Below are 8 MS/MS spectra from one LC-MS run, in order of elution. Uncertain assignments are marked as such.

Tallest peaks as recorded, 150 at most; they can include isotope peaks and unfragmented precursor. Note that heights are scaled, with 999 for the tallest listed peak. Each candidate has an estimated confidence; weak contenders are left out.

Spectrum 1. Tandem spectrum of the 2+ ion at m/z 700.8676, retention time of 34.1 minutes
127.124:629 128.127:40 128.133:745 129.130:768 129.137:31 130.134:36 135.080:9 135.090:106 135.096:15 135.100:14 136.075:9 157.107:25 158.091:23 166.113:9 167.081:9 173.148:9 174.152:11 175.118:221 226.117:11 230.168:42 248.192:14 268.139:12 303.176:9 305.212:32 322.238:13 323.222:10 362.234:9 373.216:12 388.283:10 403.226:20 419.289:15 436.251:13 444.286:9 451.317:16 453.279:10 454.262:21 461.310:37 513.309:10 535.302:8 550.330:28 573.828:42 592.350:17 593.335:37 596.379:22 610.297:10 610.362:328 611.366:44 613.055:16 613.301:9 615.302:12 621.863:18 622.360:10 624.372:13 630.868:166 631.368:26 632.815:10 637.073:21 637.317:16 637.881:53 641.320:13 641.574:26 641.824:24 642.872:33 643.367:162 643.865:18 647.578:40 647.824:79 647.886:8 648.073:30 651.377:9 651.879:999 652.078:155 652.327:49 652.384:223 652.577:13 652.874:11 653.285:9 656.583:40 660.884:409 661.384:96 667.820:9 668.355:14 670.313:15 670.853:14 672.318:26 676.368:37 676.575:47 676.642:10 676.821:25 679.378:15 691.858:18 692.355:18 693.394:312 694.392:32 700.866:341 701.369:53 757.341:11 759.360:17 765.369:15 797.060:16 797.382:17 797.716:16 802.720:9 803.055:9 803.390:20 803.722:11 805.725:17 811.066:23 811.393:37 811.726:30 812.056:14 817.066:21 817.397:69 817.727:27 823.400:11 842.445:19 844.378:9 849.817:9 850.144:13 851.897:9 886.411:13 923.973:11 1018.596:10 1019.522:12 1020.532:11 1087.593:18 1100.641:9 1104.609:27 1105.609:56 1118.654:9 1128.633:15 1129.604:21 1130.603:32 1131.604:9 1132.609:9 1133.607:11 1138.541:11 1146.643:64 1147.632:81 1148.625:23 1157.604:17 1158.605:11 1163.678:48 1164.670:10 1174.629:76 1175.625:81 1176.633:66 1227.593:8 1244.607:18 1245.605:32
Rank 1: (tmtpro)-RYS(ph)PPIQR
Assignment confidence: very high, 99%
Competing matches: nothing close
Modified residues: a TMTpro tag on the N-terminus and phosphorylation on S3; Bonds covered: 6 of 7
Annotated peaks: 127.124 reporter, 128.127 reporter, 128.133 reporter, 129.130 reporter, 129.137 reporter, 130.134 reporter, 136.075 imm. Y, 157.107 y1-H2O, 158.091 y1-NH3, 175.118 y1, 303.176 y2, 305.212 cleaved tag, 436.251 internal PPIQ, 461.310 b1, 513.309 y4, 593.335 y5-NH3, 596.379 a2, 610.362 y5, 611.366 y5 M+1, 624.372 b2, 651.879 p-H3PO4++, 652.384 p-H3PO4++ M+1, 679.378 y6-H3PO4, 691.858 p-H2O++, 692.355 p-NH3++, 693.394 b3-H3PO4, 694.392 b3-H3PO4 M+1, 700.866 p++, 701.369 p++ M+1, 842.445 y7-H3PO4, 1128.633 b7-H3PO4

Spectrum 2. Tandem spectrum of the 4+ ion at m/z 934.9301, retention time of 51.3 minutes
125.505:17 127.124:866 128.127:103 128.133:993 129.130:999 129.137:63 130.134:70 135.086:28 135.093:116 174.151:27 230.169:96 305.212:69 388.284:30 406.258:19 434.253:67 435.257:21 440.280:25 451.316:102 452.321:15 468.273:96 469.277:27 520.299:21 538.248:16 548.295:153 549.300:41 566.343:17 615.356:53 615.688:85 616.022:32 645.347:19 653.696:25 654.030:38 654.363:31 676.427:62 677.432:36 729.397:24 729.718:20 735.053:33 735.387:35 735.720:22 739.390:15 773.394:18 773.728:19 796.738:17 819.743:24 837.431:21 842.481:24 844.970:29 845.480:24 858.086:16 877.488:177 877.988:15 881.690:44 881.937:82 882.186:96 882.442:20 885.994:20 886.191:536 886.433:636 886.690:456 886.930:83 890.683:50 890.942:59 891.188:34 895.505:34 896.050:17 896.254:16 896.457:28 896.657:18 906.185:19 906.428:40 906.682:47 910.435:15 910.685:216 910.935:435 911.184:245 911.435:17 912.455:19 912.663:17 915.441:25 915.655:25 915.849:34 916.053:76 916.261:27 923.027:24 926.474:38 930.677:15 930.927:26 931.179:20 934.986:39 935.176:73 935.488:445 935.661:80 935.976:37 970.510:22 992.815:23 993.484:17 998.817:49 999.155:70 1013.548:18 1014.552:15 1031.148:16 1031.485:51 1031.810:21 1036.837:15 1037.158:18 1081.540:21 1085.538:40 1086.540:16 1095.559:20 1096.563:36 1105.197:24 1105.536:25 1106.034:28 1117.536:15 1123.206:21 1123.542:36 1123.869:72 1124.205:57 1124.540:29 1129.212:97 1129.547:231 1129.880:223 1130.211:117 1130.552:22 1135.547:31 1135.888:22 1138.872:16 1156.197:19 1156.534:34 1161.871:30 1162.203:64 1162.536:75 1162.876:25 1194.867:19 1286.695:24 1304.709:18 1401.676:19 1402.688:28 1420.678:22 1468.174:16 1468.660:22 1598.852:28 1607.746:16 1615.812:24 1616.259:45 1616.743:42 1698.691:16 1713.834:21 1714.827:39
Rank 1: (tmtpro)-ENPPVEDS(ph)S(ph)DEDDK(tmtpro)RNQGNLYDK(tmtpro)
Assignment confidence: high, 90%
Competing matches: nothing close
Modified residues: a TMTpro tag on the N-terminus, phosphorylation on S8, phosphorylation on S9, a TMTpro tag on K14 and a TMTpro tag on K23; Bonds covered: 14 of 22
Annotated peaks: 127.124 reporter, 128.127 reporter, 128.133 reporter, 129.130 reporter, 129.137 reporter, 130.134 reporter, 305.212 cleaved tag, 406.258 a1, 434.253 b1, 435.257 b1 M+1, 451.316 y1, 452.321 y1 M+1, 520.299 a2, 548.295 b2, 549.300 b2 M+1, 566.343 y2, 615.356 y10+++, 615.688 y10+++ M+1, 616.022 y10+++ M+2, 645.347 b3, 653.696 y11+++, 654.030 y11+++ M+1, 654.363 y11+++ M+2, 729.397 y3, 735.053 y13+++, 735.387 y13+++ M+1, 735.720 y13+++ M+2, 773.394 y14+++, 773.728 y14+++ M+1, 842.481 y4, 910.435 p-H3PO4++++, 930.677 p-NH3++++, 930.927 p-NH3++++ M+1, 931.179 p-NH3++++ M+2, 970.510 b6, 1013.548 y6, 1014.552 y6 M+1, 1085.538 b7, 1086.540 b7 M+1

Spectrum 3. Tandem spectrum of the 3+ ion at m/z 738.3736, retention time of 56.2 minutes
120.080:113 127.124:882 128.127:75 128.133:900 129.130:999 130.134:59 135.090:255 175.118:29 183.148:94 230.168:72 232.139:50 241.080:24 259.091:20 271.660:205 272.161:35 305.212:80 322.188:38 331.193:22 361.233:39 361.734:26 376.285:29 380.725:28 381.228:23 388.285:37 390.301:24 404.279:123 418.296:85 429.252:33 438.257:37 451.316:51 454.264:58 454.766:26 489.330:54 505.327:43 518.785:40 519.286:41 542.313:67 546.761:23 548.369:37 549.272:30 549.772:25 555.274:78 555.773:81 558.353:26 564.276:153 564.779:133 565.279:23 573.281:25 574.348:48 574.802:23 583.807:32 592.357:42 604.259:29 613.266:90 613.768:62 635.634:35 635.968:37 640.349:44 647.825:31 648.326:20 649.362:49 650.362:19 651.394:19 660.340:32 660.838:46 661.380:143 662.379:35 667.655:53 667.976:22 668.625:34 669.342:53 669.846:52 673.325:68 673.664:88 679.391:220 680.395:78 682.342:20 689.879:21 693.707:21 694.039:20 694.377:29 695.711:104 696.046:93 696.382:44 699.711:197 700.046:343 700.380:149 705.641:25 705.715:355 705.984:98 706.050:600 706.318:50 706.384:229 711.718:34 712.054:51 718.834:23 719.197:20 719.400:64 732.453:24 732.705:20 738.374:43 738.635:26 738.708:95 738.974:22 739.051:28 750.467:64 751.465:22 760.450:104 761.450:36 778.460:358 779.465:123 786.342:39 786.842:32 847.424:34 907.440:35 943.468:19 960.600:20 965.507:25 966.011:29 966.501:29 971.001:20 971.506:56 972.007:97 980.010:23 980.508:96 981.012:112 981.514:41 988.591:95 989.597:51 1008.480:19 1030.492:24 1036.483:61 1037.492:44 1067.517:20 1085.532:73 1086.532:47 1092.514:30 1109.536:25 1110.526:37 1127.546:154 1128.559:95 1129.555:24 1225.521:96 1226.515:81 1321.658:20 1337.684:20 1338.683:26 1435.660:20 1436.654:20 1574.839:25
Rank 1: (tmtpro)-VTSSVPLPSGSTSS(ph)PGRGR
Assignment confidence: moderate, 70%
Competing matches: (tmtpro)-VTSSVPLPSGSTS(ph)SPGRGR [very low, 10%]; (tmtpro)-VTSSVPLPSGS(ph)TSSPGRGR [very low, 5%]
Annotated peaks (first sequence): 127.124 reporter, 128.127 reporter, 128.133 reporter, 129.130 reporter, 130.134 reporter, 175.118 y1, 232.139 y2, 271.660 y5++, 272.161 y5++ M+1, 305.212 cleaved tag, 376.285 a1, 404.279 b1, 505.327 b2, 542.313 y5, 564.276 y12-H3PO4++, 564.779 y12-H3PO4++ M+1, 565.279 y12-H3PO4++ M+2, 574.348 b3-H2O, 592.357 b3, 604.259 y12-H2O++, 613.266 y12++, 613.768 y12++ M+1, 651.394 a4, 661.380 b4-H2O, 662.379 b4-H2O M+1, 669.342 y14-H3PO4++, 669.846 y14-H3PO4++ M+1, 679.391 b4, 680.395 b4 M+1, 705.715 p-H3PO4+++, 706.050 p-H3PO4+++ M+1, 706.384 p-H3PO4+++ M+2, 732.705 p-NH3+++, 738.374 p+++, 738.708 p+++ M+1, 750.467 a5, 751.465 a5 M+1, 760.450 b5-H2O, 761.450 b5-H2O M+1, 778.460 b5, 779.465 b5 M+1, 943.468 y10-H3PO4, 960.600 a7, 988.591 b7, 989.597 b7 M+1, 1030.492 y11-H3PO4, 1127.546 y12-H3PO4, 1128.559 y12-H3PO4 M+1, 1129.555 y12-H3PO4 M+2, 1225.521 y12, 1226.515 y12 M+1, 1337.684 y14-H3PO4, 1338.683 y14-H3PO4 M+1, 1435.660 y14, 1436.654 y14 M+1

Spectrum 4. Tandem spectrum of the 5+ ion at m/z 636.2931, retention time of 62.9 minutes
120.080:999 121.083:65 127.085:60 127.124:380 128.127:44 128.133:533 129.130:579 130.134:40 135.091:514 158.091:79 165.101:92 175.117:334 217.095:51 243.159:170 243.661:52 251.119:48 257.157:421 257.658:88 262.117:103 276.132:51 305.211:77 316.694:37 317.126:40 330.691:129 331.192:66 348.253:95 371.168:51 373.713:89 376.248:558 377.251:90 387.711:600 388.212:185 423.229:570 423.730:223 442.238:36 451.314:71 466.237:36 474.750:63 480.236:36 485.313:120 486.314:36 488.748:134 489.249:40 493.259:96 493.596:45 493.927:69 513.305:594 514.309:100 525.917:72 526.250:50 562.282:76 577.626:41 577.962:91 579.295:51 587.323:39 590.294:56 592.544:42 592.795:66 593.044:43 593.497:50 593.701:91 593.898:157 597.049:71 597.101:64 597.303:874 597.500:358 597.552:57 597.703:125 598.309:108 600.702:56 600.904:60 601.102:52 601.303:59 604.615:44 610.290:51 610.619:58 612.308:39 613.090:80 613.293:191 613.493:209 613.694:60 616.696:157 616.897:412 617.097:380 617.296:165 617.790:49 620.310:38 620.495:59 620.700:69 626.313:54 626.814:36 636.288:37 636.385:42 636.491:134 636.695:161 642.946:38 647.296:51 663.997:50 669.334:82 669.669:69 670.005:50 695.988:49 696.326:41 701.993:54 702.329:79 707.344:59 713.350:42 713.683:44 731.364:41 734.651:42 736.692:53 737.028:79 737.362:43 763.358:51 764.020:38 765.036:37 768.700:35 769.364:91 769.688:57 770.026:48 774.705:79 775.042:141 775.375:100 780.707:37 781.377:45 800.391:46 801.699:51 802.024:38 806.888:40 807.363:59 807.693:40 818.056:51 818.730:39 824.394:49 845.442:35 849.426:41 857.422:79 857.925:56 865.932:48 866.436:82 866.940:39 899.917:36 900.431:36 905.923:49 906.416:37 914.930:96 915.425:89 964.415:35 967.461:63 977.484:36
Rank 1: (tmtpro)-AHFNAMFQPSS(ph)PTRRPGFS(ph)PTSHR
Assignment confidence: low, 60%
Competing matches: (tmtpro)-AHFNAMFQPS(ph)SPTRRPGFS(ph)PTSHR [very low, 20%]; (tmtpro)-AHFNAMFQPSSPT(ph)RRPGFS(ph)PTSHR [very low, 15%]
Annotated peaks (first sequence): 120.080 imm. F, 121.083 imm. F M+1, 127.124 reporter, 128.127 reporter, 128.133 reporter, 129.130 reporter, 130.134 reporter, 158.091 y1-NH3, 175.117 y1, 257.157 b2++, 257.658 b2++ M+1, 262.117 internal FN, 276.132 internal FQ, 305.211 cleaved tag, 317.126 internal NAM, 330.691 b3++, 331.192 b3++ M+1, 348.253 a1, 376.248 b1, 377.251 b1 M+1, 387.711 b4++, 388.212 b4++ M+1, 423.229 b5++, 423.730 b5++ M+1, 480.236 b6-NH3++, 485.313 a2, 486.314 a2 M+1, 488.748 b6++, 489.249 b6++ M+1, 513.305 b2, 514.309 b2 M+1, 525.917 y13+++, 526.250 y13+++ M+1, 562.282 b7++, 579.295 y5-H2O, 597.303 y5, 616.696 p-H3PO4^5, 616.897 p-H3PO4^5 M+1, 617.097 p-H3PO4^5 M+2, 617.296 p-H3PO4^5 M+3, 626.313 b8++, 626.814 b8++ M+1, 636.288 p^5, 636.491 p^5 M+1, 636.695 p^5 M+2, 642.946 y16+++, 734.651 y18+++, 845.442 b5, 914.930 y16-H3PO4++, 915.425 y16-H3PO4++ M+1, 967.461 y9-H3PO4

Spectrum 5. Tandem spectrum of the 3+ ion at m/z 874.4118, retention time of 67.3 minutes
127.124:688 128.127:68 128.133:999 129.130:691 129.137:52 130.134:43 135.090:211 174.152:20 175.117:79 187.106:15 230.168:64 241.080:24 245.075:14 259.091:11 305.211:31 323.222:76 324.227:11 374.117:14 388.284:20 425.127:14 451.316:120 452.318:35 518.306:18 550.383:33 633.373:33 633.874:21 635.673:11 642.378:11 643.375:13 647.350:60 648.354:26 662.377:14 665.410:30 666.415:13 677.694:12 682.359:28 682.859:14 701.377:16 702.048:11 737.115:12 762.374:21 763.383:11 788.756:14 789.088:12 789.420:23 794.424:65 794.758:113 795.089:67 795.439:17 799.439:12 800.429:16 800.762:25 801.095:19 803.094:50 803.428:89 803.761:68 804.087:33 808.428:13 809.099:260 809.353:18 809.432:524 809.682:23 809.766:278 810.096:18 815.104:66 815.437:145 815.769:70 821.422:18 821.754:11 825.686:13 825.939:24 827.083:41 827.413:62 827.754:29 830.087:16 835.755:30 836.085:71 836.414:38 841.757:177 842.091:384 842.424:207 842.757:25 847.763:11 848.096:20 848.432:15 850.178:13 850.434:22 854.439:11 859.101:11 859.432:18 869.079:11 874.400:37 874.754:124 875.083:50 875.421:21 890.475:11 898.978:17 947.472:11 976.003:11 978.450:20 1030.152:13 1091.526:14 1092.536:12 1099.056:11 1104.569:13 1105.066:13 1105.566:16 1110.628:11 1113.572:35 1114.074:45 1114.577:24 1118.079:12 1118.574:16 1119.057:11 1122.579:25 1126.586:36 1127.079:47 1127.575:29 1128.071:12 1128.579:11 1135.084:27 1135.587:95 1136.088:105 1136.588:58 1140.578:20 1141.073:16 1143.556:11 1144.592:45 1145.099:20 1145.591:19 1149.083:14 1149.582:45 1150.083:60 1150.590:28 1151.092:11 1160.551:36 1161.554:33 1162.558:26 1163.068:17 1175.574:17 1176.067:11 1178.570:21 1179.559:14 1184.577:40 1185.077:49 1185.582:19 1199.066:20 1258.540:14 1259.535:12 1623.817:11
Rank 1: (tmtpro)-S(ph)TSRK(tmtpro)DS(ph)ISEDEMVLR
Assignment confidence: low, 55%
Competing matches: (tmtpro)-ST(ph)SRK(tmtpro)DS(ph)ISEDEMVLR [very low, 20%]; (tmtpro)-STS(ph)RK(tmtpro)DS(ph)ISEDEMVLR [very low, 15%]
Annotated peaks (first sequence): 127.124 reporter, 128.127 reporter, 128.133 reporter, 129.130 reporter, 129.137 reporter, 130.134 reporter, 175.117 y1, 305.211 cleaved tag, 518.306 y4, 633.373 b6-H3PO4++, 633.874 b6-H3PO4++ M+1, 647.350 y5, 648.354 y5 M+1, 682.359 b6++, 682.859 b6++ M+1, 762.374 y6, 763.383 y6 M+1, 841.757 p-H3PO4+++, 842.091 p-H3PO4+++ M+1, 842.424 p-H3PO4+++ M+2, 842.757 p-H3PO4+++ M+3, 854.439 y12-H3PO4++, 976.003 y14-H3PO4++, 978.450 y8, 1091.526 y9, 1092.536 y9 M+1, 1160.551 y10-H3PO4, 1161.554 y10-H3PO4 M+1, 1162.558 y10-H3PO4 M+2

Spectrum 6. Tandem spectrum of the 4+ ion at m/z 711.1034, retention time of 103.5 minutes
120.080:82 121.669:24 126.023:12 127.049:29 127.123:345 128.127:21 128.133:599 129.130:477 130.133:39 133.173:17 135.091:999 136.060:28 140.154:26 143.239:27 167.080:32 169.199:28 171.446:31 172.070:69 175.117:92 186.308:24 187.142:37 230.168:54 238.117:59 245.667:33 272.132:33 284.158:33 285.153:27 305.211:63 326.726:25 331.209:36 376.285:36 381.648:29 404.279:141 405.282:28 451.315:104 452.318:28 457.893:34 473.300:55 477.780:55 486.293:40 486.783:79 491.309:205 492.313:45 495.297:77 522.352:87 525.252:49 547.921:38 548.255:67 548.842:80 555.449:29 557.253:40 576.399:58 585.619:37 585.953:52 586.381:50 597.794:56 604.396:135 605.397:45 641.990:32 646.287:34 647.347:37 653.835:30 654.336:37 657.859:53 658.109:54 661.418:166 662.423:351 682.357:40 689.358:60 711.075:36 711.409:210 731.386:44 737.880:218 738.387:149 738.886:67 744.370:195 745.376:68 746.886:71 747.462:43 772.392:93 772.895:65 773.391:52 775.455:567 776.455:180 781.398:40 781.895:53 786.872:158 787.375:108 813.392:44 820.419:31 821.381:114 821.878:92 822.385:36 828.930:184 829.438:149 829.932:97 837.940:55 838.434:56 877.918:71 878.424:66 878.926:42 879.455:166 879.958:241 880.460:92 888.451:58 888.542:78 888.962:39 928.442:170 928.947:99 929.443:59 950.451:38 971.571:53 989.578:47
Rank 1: (tmtpro)-VSIGNITLS(ph)PAISRHS(ph)PVQMNR
Assignment confidence: very high, 98%
Competing matches: nothing close
Modified residues: a TMTpro tag on the N-terminus, phosphorylation on S9 and phosphorylation on S16; Bonds covered: 12 of 21
Annotated peaks: 127.123 reporter, 128.127 reporter, 128.133 reporter, 129.130 reporter, 130.133 reporter, 172.070 internal GN, 175.117 y1, 272.132 y2-NH3, 285.153 internal IGN, 305.211 cleaved tag, 376.285 a1, 404.279 b1, 405.282 b1 M+1, 473.300 b2-H2O, 491.309 b2, 492.313 b2 M+1, 548.255 y4, 576.399 a3, 586.381 b3-H2O, 604.396 b3, 605.397 b3 M+1, 646.287 y10++, 653.835 y11-H3PO4++, 654.336 y11-H3PO4++ M+1, 661.418 b4, 689.358 y12-H3PO4++, 737.880 y13-H3PO4++, 738.387 y13-H3PO4++ M+1, 738.886 y13-H3PO4++ M+2, 744.370 y6, 745.376 y6 M+1, 747.462 a5, 775.455 b5, 776.455 b5 M+1, 786.872 y13++, 787.375 y13++ M+1, 813.392 y21+++, 821.381 y14-H3PO4++, 821.878 y14-H3PO4++ M+1, 822.385 y14-H3PO4++ M+2, 877.918 y15-H3PO4++, 878.424 y15-H3PO4++ M+1, 878.926 y15-H3PO4++ M+2, 888.542 b6, 928.442 y16-H3PO4++, 928.947 y16-H3PO4++ M+1, 929.443 y16-H3PO4++ M+2, 950.451 y8-H3PO4, 971.571 b7-H2O, 989.578 b7

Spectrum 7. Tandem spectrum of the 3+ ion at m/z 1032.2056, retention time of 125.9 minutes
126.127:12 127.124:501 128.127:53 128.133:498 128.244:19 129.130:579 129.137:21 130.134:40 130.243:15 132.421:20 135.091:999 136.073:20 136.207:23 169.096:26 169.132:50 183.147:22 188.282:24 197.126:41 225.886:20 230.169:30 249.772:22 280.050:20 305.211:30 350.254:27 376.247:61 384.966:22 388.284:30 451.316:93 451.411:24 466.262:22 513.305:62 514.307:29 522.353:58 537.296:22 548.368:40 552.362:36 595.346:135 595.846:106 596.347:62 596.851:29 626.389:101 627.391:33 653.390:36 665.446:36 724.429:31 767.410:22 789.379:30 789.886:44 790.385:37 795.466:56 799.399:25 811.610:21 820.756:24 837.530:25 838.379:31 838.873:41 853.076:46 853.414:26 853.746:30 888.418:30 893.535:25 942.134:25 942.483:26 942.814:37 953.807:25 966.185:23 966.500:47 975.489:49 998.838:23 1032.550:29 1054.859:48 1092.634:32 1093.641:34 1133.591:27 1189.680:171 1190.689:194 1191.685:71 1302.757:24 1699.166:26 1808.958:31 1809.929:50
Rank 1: (tmtpro)-AHLPLGQS(ph)NSC(cam)GSVLPPSLAAMAK(tmtpro)
Assignment confidence: low, 40%
Competing matches: (tmtpro)-AHLPLGQSNS(ph)C(cam)GSVLPPSLAAMAK(tmtpro) [very low, 35%]; (tmtpro)-AHLPLGQSNSC(cam)GS(ph)VLPPSLAAMAK(tmtpro) [very low, 25%]
Annotated peaks (first sequence): 126.127 reporter, 127.124 reporter, 128.127 reporter, 128.133 reporter, 129.130 reporter, 129.137 reporter, 130.134 reporter, 305.211 cleaved tag, 376.247 b1, 451.316 y1, 466.262 internal PPSLA, 513.305 b2, 514.307 b2 M+1, 522.353 y2, 537.296 internal PPSLAA, 595.346 y9++, 595.846 y9++ M+1, 596.347 y9++ M+2, 596.851 y9++ M+3, 626.389 b3, 627.391 b3 M+1, 653.390 y3, 724.429 y4, 795.466 y5, 838.379 b13-H2O++, 838.873 b13-NH3++, 893.535 b6, 1092.634 y8, 1093.641 y8 M+1, 1189.680 y9, 1190.689 y9 M+1, 1191.685 y9 M+2, 1302.757 y10

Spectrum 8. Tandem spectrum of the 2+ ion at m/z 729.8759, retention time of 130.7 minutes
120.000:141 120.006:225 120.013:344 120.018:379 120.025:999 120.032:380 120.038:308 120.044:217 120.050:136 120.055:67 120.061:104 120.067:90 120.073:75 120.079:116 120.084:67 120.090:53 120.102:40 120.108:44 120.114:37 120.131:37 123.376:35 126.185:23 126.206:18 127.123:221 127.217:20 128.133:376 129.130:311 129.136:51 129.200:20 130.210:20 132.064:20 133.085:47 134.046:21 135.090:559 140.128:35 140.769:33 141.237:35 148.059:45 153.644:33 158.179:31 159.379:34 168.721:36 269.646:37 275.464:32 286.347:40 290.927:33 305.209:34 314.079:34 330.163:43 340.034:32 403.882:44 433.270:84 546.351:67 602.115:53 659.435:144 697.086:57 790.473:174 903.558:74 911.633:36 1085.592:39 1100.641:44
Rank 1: (tmtpro)-QLLMLQS(ph)LE
Assignment confidence: high, 90%
Competing matches: nothing close
Modified residues: a TMTpro tag on the N-terminus and phosphorylation on S7; Bonds covered: 6 of 8
Annotated peaks: 127.123 reporter, 128.133 reporter, 129.130 reporter, 129.136 reporter, 148.059 y1, 305.209 cleaved tag, 330.163 y3-H3PO4, 433.270 b1, 546.351 b2, 659.435 b3, 790.473 b4, 903.558 b5, 1100.641 b7-H3PO4

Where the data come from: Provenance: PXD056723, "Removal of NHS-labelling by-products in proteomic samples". The study covers Homo sapiens and Bos taurus. The study develops a post-labelling treatment to reverse over-labelling of serine, threonine and tyrosine residues by NHS-ester isobaric (TMT) reagents, aiming to improve identification and quantitation. A BSA/casein digest was treated with methanol, ammonium hydroxide, hydroxylamine or methylamine, and TMTpro-labelled Expi293 human cell peptides were quenched with Tris, hydroxylamine or methylamine, then pooled and phospho-enriched to test compatibility with phosphopeptides. Experimental condition: strain: Expi293; material: cell line tryptic peptides; treatment: pooled quench conditions; extract: phosphopeptide enriched (Zr IMAC); pooled channels: Tris, hydroxylamine, methylamine quench. The peptides come from proteins digested with trypsin. MS2 spectra: HCD, acquired on Orbitrap Ascend.